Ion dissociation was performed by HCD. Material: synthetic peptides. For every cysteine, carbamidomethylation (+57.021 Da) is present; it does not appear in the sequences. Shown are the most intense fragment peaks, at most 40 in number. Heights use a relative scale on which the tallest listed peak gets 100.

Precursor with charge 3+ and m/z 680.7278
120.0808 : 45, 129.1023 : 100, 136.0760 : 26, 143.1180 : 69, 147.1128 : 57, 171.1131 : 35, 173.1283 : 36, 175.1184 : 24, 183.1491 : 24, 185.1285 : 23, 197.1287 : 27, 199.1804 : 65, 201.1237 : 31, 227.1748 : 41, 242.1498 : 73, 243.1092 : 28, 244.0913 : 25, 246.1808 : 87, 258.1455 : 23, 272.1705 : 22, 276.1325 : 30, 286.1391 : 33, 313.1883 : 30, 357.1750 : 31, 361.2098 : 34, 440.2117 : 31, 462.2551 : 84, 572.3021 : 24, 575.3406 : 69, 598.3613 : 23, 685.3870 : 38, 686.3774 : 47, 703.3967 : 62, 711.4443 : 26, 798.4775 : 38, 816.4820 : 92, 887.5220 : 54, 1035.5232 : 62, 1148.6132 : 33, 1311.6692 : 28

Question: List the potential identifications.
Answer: LLKDQLSLGNAALQITDVK [99%]

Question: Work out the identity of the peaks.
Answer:
- 129.1023: y1-H2O
- 143.1180: int. LG-CO
- 147.1128: y1
- 171.1131: int. LG
- 173.1283: int. LS-CO
- 185.1285: int. AL
- 199.1804: a2
- 201.1237: int. LS
- 227.1748: b2
- 242.1498: int. QL
- 243.1092: int. GNA
- 244.0913: int. DQ
- 246.1808: y2
- 258.1455: int. SLG
- 313.1883: int. ALQ
- 357.1750: int. DQL
- 361.2098: y3
- 462.2551: y4
- 575.3406: y5
- 598.3613: b5
- 685.3870: y6-H2O
- 686.3774: y6-NH3
- 703.3967: y6
- 711.4443: b6
- 798.4775: b7
- 816.4820: y7
- 887.5220: y8